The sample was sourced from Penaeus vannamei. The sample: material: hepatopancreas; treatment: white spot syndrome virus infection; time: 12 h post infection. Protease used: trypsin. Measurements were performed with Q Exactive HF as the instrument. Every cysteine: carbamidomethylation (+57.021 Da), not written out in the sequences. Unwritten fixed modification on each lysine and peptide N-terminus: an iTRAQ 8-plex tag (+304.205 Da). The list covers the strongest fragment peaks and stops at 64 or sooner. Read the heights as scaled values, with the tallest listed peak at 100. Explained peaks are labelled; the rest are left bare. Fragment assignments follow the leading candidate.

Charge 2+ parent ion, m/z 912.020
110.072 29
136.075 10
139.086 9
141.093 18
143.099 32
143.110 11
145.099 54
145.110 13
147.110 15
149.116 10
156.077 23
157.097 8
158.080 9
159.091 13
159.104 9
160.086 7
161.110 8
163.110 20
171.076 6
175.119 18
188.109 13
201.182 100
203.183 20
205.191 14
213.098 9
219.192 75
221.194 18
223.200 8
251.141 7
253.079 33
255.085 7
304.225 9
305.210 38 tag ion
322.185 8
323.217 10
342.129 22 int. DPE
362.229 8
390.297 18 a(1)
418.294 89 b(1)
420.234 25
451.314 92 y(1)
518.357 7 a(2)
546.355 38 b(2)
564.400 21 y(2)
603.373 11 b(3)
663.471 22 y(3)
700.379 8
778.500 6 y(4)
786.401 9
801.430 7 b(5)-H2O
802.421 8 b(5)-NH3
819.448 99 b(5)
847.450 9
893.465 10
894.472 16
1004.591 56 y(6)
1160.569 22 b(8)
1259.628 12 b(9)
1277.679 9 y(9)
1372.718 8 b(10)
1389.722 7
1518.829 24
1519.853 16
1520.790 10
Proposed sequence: LQGTDPEDVIK (almost certain, 99%)
Chemical formula: C66[13C]14H135N19[15N]2O26; Theoretical neutral mass: 1822.0298 Da; Cleavages seen: 8 of 10; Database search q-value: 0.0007; Source protein: Putative myosin regulatory light chain 2 smooth muscle (C7M84_016912, A0A423SLL0); Protein positions: 94-104; Stretches of unproven order: T4-D5, P6-E7